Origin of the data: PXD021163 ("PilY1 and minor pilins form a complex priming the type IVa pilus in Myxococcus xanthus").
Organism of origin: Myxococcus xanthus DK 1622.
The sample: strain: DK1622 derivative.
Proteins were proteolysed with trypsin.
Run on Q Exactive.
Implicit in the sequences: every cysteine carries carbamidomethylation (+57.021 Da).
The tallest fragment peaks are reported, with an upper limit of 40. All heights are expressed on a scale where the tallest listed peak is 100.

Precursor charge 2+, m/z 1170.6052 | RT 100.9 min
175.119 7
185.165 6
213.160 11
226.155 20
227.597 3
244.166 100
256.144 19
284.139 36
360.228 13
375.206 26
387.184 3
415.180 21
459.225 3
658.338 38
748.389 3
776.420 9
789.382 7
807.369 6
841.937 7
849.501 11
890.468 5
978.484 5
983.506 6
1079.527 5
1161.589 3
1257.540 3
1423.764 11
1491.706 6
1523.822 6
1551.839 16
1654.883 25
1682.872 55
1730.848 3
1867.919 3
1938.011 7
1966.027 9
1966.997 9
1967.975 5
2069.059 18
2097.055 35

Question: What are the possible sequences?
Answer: LVFLGYRPFGTTAQMPWMPK
Certainty: confident
Close rivals: none found

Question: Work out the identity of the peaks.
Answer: 244.166: y2, 1682.872: b15, 658.338: y5, 284.139: int(PW), 2097.055: b18, 375.206: y3, 1654.883: a15, 415.180: int(MPW), 226.155: y2-18, 256.144: int(PW-28), 2069.059: a18, 1551.839: b14, 360.228: b3, 1423.764: b13, 213.160: b2, 849.501: b7, 776.420: b14^2, 1966.027: b17, 789.382: y6, 841.937: b15^2, 1938.011: a17, 185.165: a2, 1491.706: y13, 983.506: b17^2, 890.468: b16^2, 1161.589: precursor-18^2, 1867.919: y16

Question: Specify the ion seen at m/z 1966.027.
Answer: The signal at m/z 1966.027 is annotated b17: the first 17 residues (LVFLGYRPFGTTAQMPW), charge 1+.

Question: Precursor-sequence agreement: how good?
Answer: The expected m/z is 1170.6052, making the error 0.0 ppm.